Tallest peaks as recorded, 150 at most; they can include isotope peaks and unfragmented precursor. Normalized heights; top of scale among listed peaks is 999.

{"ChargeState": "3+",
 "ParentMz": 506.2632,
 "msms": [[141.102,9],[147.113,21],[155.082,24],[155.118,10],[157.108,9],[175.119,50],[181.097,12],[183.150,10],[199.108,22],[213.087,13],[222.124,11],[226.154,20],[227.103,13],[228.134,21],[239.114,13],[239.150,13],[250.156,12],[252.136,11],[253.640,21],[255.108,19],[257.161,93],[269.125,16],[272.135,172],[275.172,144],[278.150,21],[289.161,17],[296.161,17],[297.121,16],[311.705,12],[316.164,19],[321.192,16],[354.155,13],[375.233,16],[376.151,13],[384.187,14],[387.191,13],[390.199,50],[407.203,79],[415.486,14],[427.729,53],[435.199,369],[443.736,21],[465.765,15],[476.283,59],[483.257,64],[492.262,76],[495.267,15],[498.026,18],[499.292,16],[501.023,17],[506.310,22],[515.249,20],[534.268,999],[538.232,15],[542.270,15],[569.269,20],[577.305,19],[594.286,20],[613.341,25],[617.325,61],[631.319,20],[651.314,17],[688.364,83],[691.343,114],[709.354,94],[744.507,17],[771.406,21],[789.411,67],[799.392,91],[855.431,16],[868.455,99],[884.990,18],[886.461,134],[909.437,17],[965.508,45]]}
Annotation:
147.113: y1
181.097: internal PT-18
199.108: internal PT
228.134: internal NL
255.108: b2-17
257.161: y2-18
272.135: b2
275.172: y2
278.150: internal PPT-18
296.161: internal PPT
316.164: b5^2
384.187: internal PTAN
390.199: y3
407.203: a3
435.199: b3
443.736: y8^2
483.257: y9-18^2
492.262: y9^2
534.268: b4
617.325: y5
631.319: b5
688.364: y6
771.406: y7-18
789.411: y7
868.455: y8-18
886.461: y8
965.508: y9-18
Sequence: RDYVPPTANLDQK
Estimated confidence: 99%
Modifications: none
Theoretical neutral mass: 1515.7682 Da
Precursor mass error: -0.3 ppm
Protein: Staphylococcal nuclease domain-containing protein 1 (Snd1, Q78PY7)
Species: Mus musculus
Measured neutral mass: 1515.768 Da

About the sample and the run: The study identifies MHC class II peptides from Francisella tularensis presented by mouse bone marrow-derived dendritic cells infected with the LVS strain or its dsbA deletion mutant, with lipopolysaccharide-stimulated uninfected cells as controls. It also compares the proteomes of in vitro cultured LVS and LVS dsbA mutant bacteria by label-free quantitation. MHC-II (I-Ab) complexes were immunoprecipitated with Y-3P antibody, acid-eluted and cleaned by SCX and C18 solid-phase extraction. Bacterial pellets were lysed in SDC and digested with Lys-C/trypsin. Nano-LC C18 reversed phase with positive-mode HCD DDA on a Q Exactive. The experiment did not involve protease digestion of the sample. Instrument of acquisition: Q Exactive.